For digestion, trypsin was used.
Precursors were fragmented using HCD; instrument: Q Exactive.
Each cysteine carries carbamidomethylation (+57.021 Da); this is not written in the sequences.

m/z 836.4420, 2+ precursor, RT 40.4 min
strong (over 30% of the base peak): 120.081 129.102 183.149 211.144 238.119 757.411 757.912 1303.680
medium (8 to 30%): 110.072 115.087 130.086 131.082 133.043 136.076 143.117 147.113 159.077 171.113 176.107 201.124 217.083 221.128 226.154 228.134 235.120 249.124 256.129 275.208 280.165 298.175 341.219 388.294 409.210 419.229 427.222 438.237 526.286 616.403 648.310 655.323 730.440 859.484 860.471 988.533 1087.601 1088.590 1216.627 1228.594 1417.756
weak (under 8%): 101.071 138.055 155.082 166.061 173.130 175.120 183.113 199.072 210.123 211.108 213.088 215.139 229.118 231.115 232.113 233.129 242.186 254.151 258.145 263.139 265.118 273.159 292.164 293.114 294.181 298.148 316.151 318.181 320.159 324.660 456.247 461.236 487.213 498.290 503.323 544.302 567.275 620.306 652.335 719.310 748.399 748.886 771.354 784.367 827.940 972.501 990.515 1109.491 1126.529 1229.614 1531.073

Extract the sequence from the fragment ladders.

The precursor at m/z 836.4420, charge 2+, has a neutral mass of 1670.869 Da.

y-ion ladder, read starting at the C-terminus, from H2O plus a proton (19.018):
y1 147.113: +128.095 = K
y2 275.208: +128.095 = K
y3 388.294: +113.086 = L/I
y4 503.323: +115.029 = D
y5 616.403: +113.080 = L/I
y6 730.440: +114.037 = N
y7 859.484: +129.044 = E
y8 988.533: +129.049 = E
y9 1087.601: +99.068 = V
y11 1303.680: +216.079 = a gap, perhaps D + T, or E + S
Going from the last y ion to the whole peptide (MH+): 368.20 = residues left unassigned

b ladder, read from the N-terminal end, beginning with a proton (1.007):
b2 159.077: +158.070 = a gap, perhaps A + S, or G + T
b3 256.129: +97.052 = P
b5 456.247: +200.118 = a gap, perhaps L/I + S, or T + V

Between the cleavages of b 256.129 and y 1303.680, by the precursor mass: 113.08 = L/I
Between the cleavages of b 456.247 and y 1303.680, by the precursor mass: 87.04 = S
Between the cleavages of b 456.247 and y 1087.601, by the precursor mass: 129.04 = E

From these steps alone: <gap 158.070>PLSEVEENLDLKK. L stands for leucine or isoleucine, which have the same mass.

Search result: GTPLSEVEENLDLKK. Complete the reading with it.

The gap of 158.070 is GT, calculated 158.069.
Peptide mass: 1670.873 Da (calculated).

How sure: 0.99
Interpreted peaks: 129.102 y1-H2O, 130.086 y1-NH3, 131.082 a2, 147.113 y1, 159.077 b2, 228.134 a3, 238.119 b3-H2O, 256.129 b3, 275.208 y2, 280.165 int PLS-H2O, 298.175 int PLS, 316.151 int SEV, 388.294 y3, 427.222 int PLSE, 438.237 b5-H2O, 456.247 b5, 503.323 y4, 526.286 int PLSEV, 544.302 y9++, 567.275 b6-H2O, 616.403 y5, 652.335 y11++, 730.440 y6, 748.399 y13-H2O++, 757.411 y13++, 757.912 y13++ iso1, 827.940 p-NH3++, 859.484 y7, 988.533 y8, 1087.601 y9, 1303.680 y11